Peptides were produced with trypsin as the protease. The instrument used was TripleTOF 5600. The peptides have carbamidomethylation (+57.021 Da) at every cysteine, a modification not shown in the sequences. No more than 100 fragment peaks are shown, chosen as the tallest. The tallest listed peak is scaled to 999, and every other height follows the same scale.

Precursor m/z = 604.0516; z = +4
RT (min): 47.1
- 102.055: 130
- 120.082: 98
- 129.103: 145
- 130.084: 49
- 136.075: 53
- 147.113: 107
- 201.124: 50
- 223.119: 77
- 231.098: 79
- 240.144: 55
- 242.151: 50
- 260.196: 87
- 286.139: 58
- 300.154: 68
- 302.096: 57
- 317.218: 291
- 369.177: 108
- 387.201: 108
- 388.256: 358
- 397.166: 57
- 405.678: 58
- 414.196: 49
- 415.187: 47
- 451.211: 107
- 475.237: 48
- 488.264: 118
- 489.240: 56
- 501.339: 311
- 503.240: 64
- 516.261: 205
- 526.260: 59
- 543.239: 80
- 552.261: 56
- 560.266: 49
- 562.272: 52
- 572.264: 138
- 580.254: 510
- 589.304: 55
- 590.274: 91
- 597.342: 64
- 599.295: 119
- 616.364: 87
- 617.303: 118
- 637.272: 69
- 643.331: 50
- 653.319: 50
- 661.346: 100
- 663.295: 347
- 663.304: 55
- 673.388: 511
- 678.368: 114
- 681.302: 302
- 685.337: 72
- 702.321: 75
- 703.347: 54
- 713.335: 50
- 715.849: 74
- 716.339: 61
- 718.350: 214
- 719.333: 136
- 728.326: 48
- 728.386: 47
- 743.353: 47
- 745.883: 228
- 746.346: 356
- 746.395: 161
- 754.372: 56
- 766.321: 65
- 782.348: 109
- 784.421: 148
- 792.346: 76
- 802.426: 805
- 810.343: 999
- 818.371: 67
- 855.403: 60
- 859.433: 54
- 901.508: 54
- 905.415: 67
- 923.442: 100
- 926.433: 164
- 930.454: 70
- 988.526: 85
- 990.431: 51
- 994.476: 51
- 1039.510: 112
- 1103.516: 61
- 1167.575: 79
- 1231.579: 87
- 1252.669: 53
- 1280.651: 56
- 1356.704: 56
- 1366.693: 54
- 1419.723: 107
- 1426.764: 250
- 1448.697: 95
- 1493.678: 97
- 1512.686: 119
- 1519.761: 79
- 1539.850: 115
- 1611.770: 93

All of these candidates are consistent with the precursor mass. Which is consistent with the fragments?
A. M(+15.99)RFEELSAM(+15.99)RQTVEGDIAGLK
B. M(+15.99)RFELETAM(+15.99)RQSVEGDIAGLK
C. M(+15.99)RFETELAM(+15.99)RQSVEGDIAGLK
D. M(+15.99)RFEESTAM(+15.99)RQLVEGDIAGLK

C fits best.

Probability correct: 99%
Peak annotations: y1 at 147.11, y2 at 260.20, y3 at 317.22, y4 at 388.26, y5 at 501.34, y6 at 616.36, y7 at 673.39, y8 at 802.43, y9 at 901.51, y10 at 988.53, y13 at 1419.72, y14(2+) at 745.88, b3 at 451.21, b4 at 580.25, b5 at 681.30, b6 at 810.34, b6(2+) at 405.68, b7 at 923.44, b8 at 994.48, b11(2+) at 713.34, b12 at 1512.69, b13 at 1611.77, y1-H2O at 129.10, y1-NH3 at 130.08, y8-H2O at 784.42, y14-CH4SO at 1426.76, y15-CH4SO at 1539.85, b2-CH4SO at 240.14, b5-CH4SO at 617.30, b5-H2O at 663.30, b6-CH4SO at 746.35, b6-H2O at 792.35, b6-NH3(2+) at 397.17, b7-CH4SO at 859.43, b7-H2O at 905.42, b12-CH4SO at 1448.70, a4 at 552.26, a6 at 782.35, internal ET at 231.10, internal IAG at 242.15, internal VEG at 286.14, internal DIA at 300.15, internal EGD at 302.10, internal LAM(+15.99)R at 488.26, internal AM(+15.99)RQ at 503.24, E immonium at 102.06, F immonium at 120.08